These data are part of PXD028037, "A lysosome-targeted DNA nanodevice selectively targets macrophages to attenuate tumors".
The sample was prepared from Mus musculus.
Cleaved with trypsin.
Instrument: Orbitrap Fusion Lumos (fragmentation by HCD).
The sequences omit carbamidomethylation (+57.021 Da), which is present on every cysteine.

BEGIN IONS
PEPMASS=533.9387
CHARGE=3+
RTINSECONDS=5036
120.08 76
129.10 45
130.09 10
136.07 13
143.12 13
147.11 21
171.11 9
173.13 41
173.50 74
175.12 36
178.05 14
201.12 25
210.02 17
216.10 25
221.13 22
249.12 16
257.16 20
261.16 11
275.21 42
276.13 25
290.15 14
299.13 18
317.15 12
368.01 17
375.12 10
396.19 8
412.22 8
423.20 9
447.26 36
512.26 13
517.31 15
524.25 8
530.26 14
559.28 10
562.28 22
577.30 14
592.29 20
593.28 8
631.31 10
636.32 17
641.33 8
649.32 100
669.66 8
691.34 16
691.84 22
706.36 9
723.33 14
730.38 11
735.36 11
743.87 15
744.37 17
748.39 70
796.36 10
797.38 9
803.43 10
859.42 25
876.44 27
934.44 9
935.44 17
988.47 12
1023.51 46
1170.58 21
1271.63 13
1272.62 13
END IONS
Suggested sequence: LSQTFFQVSDGDKK (0.99)
Modifications: none
Matched intensity: 70%
Bonds covered: 12 of 13
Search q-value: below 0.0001
Source protein: Dedicator of cytokinesis protein 2 (Dock2, Q8C3J5)
Protein positions: 1781-1794
Species: Mus musculus
Observed mass: 1598.794 Da
Stretches of unproven order: G11-D12
Annotated peaks:
mz,ion
120.08,immonium F
129.10,y1-H2O
130.09,y1-NH3
147.11,y1
173.13,a2
201.12,b2
216.10,SQ internal
221.13,TF-CO internal
249.12,TF internal
275.21,y2
276.13,FQ internal
299.13,SQT-H2O internal
317.15,SQT internal
375.12,SDGD internal
396.19,TFF internal
412.22,b4-H2O
423.20,FFQ internal
447.26,y4
512.26,y9++
524.25,QTFF internal
559.28,b5-H2O
562.28,y5
577.30,b5
631.31,y6-H2O
636.32,y11++
649.32,y6
691.34,y12-H2O++
691.84,y12-NH3++
706.36,b6-H2O
730.38,y7-H2O
735.36,y13-NH3++
743.87,y13++
744.37,y13++ 13C
748.39,y7
859.42,y8-NH3
876.44,y8
1023.51,y9
1170.58,y10
1271.63,y11